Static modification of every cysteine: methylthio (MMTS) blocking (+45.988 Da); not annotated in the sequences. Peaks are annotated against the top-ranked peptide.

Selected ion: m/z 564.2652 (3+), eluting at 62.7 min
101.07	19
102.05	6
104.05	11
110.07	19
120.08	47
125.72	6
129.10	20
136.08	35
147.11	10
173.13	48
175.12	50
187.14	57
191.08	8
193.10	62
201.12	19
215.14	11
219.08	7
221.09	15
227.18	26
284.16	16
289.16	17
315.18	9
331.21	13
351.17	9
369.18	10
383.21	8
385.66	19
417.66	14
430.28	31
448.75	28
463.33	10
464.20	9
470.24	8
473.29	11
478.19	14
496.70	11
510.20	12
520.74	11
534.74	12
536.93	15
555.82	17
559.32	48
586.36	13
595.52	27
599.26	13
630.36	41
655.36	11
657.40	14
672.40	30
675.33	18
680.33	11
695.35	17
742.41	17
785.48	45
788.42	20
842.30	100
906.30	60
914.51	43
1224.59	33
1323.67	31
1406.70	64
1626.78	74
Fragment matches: 175.12 y1 +R, 331.21 y3 +GV, 430.28 y4 +V, 559.32 y5 +E, 672.40 y6 +L, 785.48 y7 +L, 1224.59 y12, 1323.67 y13 +V, 221.09 b2 +GY, 906.30 b9, 1406.70 y14-CH4SO, 842.30 b9-CH4SO, 193.10 a2, 104.05 imm(M), 136.08 imm(Y)
Top candidate: GYM[Oxidation]VGSAADLLEVGVR + a calcium ion in place of two protons (+37.947 Da) (site open) (very likely, 90%)
Measured neutral mass: 1689.774 Da

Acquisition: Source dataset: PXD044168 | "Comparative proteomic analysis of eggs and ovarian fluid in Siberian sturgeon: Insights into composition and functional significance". Species: Acipenser baerii. Proteolysis was carried out with trypsin. Tandem mass spectra were obtained on Orbitrap Exploris 480.